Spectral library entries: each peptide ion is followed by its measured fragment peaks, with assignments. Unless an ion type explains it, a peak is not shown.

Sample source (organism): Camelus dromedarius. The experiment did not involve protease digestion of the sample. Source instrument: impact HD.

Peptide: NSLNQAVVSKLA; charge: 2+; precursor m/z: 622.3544
297.158 59 b3-18
298.142 19 b3-17
314.144 29 NQA internal
331.234 57 y3
408.253 26 y8^2
418.267 100 y4
428.287 47 VSKL internal
512.287 44 b10-18^2
517.333 76 y5
557.266 43 b5
598.396 32 y6-18
611.285 60 b6-17
616.403 29 y6
628.310 35 b6
687.447 40 y7
727.366 18 b7
929.539 33 y9
Estimated confidence: 0.99

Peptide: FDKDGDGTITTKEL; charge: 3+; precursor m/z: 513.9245
296.175 3 y5^2
313.188 3 TTK-18 internal
331.198 6 TTK internal
344.196 3 y6-17^2
389.241 26 y3
391.193 3 b3
403.235 2 y7^2
409.672 2 b8-18^2
416.180 4 DKDG internal
444.284 5 ITTK internal
460.238 21 TTKE internal
472.273 3 y4-18
490.288 37 y4
563.250 5 b5
573.322 13 y5-18
591.335 100 y5
678.270 4 b6
704.422 17 y6
735.293 10 b7
818.336 24 b8-18
836.344 33 b8
Estimated confidence: 0.99